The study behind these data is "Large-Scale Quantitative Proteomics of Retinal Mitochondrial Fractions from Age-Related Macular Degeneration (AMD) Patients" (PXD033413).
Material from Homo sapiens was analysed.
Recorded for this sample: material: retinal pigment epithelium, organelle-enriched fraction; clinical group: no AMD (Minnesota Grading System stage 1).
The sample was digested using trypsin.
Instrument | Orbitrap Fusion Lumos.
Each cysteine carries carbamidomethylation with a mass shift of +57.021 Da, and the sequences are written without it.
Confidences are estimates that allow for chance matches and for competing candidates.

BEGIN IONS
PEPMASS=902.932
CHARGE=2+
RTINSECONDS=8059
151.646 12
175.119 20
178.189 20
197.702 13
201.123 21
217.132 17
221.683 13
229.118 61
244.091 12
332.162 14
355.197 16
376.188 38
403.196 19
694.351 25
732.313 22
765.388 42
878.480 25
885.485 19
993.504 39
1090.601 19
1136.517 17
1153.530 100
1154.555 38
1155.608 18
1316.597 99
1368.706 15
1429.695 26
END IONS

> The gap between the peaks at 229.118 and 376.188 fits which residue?
The residue matching the gap of 147.070 is phenylalanine (F), residue mass 147.068.

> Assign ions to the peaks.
{"y(1)": 175.119, "y(6)": 694.351, "y(7)": 765.388, "y(8)": 878.480, "y(9)": 993.504, "y(10)": 1153.530, "y(11)": 1316.597, "y(12)": 1429.695, "b(2)": 229.118, "b(3)": 376.188, "y(10)-NH3": 1136.517, "a(2)": 201.123}

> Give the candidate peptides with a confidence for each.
{"VEFLYCDLASMTSIR": "confident"}

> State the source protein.
Polyprenol dehydrogenase (DHRSX, Q8N5I4), residues 96 to 110.

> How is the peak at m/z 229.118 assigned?
The signal at m/z 229.118 corresponds to b(2), namely the first 2 residues (VE), charge 1+.

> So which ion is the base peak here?
The signal at m/z 1153.530 corresponds to y(10), namely the last 10 residues (CDLASMTSIR), charge 1+.

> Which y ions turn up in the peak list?
y1, y6, y7, y8, y9, y10, y11 and y12.